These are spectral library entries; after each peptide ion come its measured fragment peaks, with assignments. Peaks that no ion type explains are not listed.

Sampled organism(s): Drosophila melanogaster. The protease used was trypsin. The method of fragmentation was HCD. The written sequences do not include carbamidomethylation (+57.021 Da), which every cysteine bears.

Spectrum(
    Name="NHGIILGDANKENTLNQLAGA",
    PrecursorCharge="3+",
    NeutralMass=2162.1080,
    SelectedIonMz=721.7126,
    peak_list=[(101.072, 55, "Imm-Q"), (110.072, 23, "Imm-H"), (129.066, 53, "y2-H2O"), (147.077, 69, "y2"), (218.115, 42, "y3"), (235.084, 27, "b2-NH3"), (242.151, 23, "LAG internal"), (252.110, 98, "b2"), (284.198, 33, "GII internal"), (309.132, 47, "b3"), (356.194, 31, "LNQ internal"), (422.216, 94, "b4"), (535.300, 100, "b5"), (648.387, 74, "b6"), (705.401, 34, "b7"), (730.372, 30, "b14-H2O++"), (739.376, 30, "b14++"), (820.435, 35, "b8"), (871.469, 28, "y17++"), (891.475, 28, "b9"), (1005.519, 37, "b10"), (1158.608, 66, "y11")]
)
Confidence in the match: 99%

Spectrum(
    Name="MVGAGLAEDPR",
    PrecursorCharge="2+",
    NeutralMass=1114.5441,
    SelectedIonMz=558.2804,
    peak_list=[(101.072, 4, "GA-CO internal"), (104.054, 15, "Imm-M"), (129.066, 4, "GA internal"), (129.103, 13, "VG-CO internal"), (157.098, 3, "VG internal"), (171.113, 3, "GL internal"), (175.120, 20, "y1"), (186.088, 3, "GAG internal"), (203.122, 53, "a2"), (228.135, 3, "VGA internal"), (231.117, 14, "b2"), (242.150, 3, "AGL internal"), (255.146, 3, "y2-NH3"), (272.173, 100, "y2"), (285.156, 10, "VGAG internal"), (288.139, 10, "b3"), (299.172, 3, "GAGL internal"), (587.281, 7, "y5"), (700.365, 3, "y6"), (757.384, 9, "y7"), (885.446, 26, "y9"), (984.515, 3, "y10")]
)
Confidence in the match: 99%

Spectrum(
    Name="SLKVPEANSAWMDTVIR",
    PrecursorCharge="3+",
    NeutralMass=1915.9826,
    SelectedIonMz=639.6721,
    peak_list=[(159.093, 76, "Imm-W"), (173.129, 32, "a2"), (175.120, 45, "y1"), (201.124, 32, "b2"), (298.141, 18, "PEA internal"), (412.187, 15, "PEAN internal"), (428.289, 28, "b4"), (454.747, 20, "b9-H2O++"), (463.753, 11, "b9++"), (488.323, 45, "y4"), (603.352, 59, "y5"), (654.384, 11, "b6"), (725.423, 11, "b7"), (734.390, 87, "y6"), (920.469, 100, "y7"), (979.518, 11, "b10-H2O"), (991.515, 16, "y8"), (997.532, 16, "b10")]
)
Confidence in the match: 99%

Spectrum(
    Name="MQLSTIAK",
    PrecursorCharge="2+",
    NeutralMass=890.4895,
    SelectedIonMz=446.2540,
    peak_list=[(101.072, 4, "Imm-Q"), (104.054, 100, "Imm-M"), (129.103, 23, "y1-H2O"), (130.087, 13, "y1-NH3"), (147.114, 22, "y1"), (187.145, 3, "TI-CO internal"), (197.130, 5, "TI-H2O internal"), (200.140, 7, "y2-H2O"), (201.125, 6, "y2-NH3"), (214.156, 3, "QL-CO internal"), (215.140, 3, "TI internal"), (218.151, 26, "y2"), (242.151, 4, "QL internal"), (243.081, 18, "b2-NH3"), (260.108, 40, "b2"), (284.162, 20, "LST-H2O internal"), (302.172, 9, "LST internal"), (331.236, 12, "y3"), (371.728, 7, "y7-H2O++"), (415.257, 3, "y4-NH3"), (432.283, 8, "y4"), (519.316, 31, "y5"), (614.390, 3, "y6-H2O"), (632.401, 76, "y6"), (742.448, 6, "y7-H2O"), (743.434, 32, "y7-NH3"), (760.459, 20, "y7")]
)
Confidence in the match: 99%

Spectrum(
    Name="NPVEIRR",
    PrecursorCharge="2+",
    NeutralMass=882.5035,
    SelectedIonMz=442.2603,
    peak_list=[(112.088, 17, "Imm-R-NH3"), (175.120, 99, "y1"), (184.109, 16, "a2"), (195.077, 12, "b2-NH3"), (212.104, 16, "b2"), (293.161, 11, "b3-H2O"), (294.146, 23, "b3-NH3"), (311.173, 19, "b3"), (314.195, 13, "y2-NH3"), (376.725, 25, "y6-NH3++"), (385.239, 80, "y6++"), (427.279, 16, "y3-NH3"), (433.256, 10, "p-H2O++"), (433.747, 100, "p-NH3++"), (440.216, 12, "b4"), (444.306, 23, "y3"), (556.322, 39, "y4-NH3"), (573.349, 46, "y4"), (655.391, 17, "y5-NH3"), (672.419, 20, "y5"), (709.400, 22, "b6")]
)
Confidence in the match: 98%

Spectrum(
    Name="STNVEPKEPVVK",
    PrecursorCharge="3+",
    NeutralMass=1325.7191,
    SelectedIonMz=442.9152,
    peak_list=[(102.056, 14, "Imm-E"), (129.103, 69, "y1-H2O"), (130.087, 38, "y1-NH3"), (147.113, 62, "y1"), (161.093, 64, "a2"), (171.077, 11, "b2-H2O"), (189.088, 29, "b2"), (229.156, 93, "y2-NH3"), (246.182, 30, "y2"), (343.162, 17, "NVE internal"), (398.751, 47, "y7++"), (551.320, 14, "PKEPV internal"), (569.829, 23, "y10++"), (620.356, 11, "y11++"), (650.390, 21, "PKEPVV internal"), (699.442, 12, "y6"), (796.495, 100, "y7"), (907.532, 12, "y8-H2O"), (925.540, 29, "y8")]
)
Confidence in the match: 99%